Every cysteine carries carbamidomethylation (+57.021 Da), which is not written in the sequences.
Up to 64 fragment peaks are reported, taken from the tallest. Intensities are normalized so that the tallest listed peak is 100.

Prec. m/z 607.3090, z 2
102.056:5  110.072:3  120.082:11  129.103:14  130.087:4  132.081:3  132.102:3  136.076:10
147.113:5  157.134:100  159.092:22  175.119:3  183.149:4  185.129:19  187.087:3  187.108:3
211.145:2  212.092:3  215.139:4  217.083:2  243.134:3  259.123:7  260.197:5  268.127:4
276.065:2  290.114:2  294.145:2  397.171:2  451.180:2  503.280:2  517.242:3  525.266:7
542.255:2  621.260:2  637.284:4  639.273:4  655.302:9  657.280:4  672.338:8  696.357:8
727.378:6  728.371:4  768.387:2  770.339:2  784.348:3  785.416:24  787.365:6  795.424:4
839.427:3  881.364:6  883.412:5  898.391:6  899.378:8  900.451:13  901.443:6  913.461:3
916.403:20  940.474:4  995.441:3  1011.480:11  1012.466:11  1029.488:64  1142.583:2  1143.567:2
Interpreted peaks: Imm-E at 102.056; Imm-F at 120.082; y1 at 132.102; a2 at 157.134; b2 at 185.129; int. IE-CO at 215.139; int. IE at 243.134; y3 at 397.171; y4 at 525.266; y6-NH3 at 768.387; y6 at 785.416; y7-NH3 at 883.412; y7 at 900.451; y8-H2O at 1011.480; y8-NH3 at 1012.466; y8 at 1029.488; y9 at 1142.583
Ranking:
1. AIEDFLKENL, carrying a sodium ion in place of a proton (+21.982 Da) at an undetermined site 90%
Observed mass: 1212.603 Da

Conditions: Experimental condition: material: cell pellet. Proteins were digested with trypsin. Which instrument? Q Exactive.